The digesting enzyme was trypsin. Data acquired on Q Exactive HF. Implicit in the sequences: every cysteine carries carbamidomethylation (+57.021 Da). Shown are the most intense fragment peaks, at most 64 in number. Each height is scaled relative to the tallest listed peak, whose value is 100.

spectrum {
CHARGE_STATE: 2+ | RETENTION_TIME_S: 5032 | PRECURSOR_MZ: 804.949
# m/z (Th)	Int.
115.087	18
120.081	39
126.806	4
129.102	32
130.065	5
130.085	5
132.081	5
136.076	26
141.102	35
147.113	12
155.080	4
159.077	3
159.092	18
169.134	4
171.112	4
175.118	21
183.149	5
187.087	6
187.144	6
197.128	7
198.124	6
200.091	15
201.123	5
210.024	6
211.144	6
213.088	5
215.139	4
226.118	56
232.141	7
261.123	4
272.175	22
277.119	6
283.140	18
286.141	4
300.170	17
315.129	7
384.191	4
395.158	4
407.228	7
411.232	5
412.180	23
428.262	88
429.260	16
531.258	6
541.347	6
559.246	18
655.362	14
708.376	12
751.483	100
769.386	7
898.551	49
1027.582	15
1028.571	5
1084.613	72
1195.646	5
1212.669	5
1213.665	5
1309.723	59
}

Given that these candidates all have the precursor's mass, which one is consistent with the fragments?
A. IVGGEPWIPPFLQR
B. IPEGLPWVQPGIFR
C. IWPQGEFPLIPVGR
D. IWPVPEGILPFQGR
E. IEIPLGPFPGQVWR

Answer: C

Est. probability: 99%
Annotated peaks:
F immonium: 120.081
W immonium: 159.092
internal PV-CO: 169.134
y1: 175.118
internal PL-CO: 183.149
internal PV: 197.128
internal PQ-CO: 198.124
internal PL: 211.144
internal PQ: 226.118
y2: 232.141
a2: 272.175
internal EF: 277.119
internal PQG: 283.140
b2: 300.170
internal QGE: 315.129
y4-NH3: 411.232
internal PQGE: 412.180
y4: 428.262
y5: 541.347
internal PQGEF: 559.246
y12++: 655.362
y7: 751.483
y8: 898.551
y9: 1027.582
y10: 1084.613
y11-NH3: 1195.646
y11: 1212.669
y11 M+1: 1213.665
y12: 1309.723